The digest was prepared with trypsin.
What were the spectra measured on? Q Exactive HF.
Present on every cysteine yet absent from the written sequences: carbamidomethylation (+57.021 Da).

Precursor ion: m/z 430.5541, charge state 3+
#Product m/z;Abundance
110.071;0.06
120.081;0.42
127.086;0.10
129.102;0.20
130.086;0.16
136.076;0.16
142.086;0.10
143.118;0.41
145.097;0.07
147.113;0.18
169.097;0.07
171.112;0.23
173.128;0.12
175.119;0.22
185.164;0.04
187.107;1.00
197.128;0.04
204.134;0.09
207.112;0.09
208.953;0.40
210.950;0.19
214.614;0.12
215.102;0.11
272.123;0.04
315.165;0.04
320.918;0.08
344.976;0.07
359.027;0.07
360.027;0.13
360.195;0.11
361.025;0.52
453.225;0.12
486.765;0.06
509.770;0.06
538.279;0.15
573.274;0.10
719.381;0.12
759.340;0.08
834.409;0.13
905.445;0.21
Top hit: DVGLADGRPFDK 99%
Chemical formula: C56H88N16O19; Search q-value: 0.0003; Neutral mass: 1288.640 Da; Order taken from the database: D1-V2, G7-D11
Labelled peaks:
- y1, 147.113
- y6, 719.381
- y6++, 360.195
- y7, 834.409
- y8, 905.445
- y8++, 453.225
- y9++, 509.770
- y10++, 538.279
- b2, 215.102
- b3, 272.123
- y1-H2O, 129.102
- y1-NH3, 130.086
- a2, 187.107
- internal GL-CO, 143.118
- internal GL, 171.112
- immonium F, 120.081